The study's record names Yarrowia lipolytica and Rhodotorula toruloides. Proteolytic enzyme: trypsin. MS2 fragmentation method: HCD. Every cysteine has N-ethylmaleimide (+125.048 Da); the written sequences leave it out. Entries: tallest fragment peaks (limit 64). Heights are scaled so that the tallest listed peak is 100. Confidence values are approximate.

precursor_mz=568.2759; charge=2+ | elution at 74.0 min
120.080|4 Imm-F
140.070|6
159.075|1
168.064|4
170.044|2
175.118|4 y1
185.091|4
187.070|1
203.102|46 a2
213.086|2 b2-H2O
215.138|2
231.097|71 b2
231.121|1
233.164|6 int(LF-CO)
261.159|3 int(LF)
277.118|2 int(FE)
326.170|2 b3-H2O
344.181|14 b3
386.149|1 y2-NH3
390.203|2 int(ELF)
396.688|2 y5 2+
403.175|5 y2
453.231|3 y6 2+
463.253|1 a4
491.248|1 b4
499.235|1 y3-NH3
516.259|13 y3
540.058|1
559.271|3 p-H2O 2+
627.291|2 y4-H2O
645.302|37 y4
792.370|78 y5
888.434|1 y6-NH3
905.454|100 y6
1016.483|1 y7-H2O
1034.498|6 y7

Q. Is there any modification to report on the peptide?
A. No, nothing to report.

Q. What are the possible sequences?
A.
1. TELFELCR 99%

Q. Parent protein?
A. rRNA adenine N(6)-methyltransferase (FGENESH: predicted gene_16.130, A0A0K3CQG8, Rhodotorula toruloides), residues 70 to 77 (other genes whose proteins hold it: 1).

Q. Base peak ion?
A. Ion: y6. m/z: 905.454. Corresponds to the last 6 residues (LFELCR), charge 1+.

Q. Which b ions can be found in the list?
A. b2, b3 and b4.

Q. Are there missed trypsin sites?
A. None present.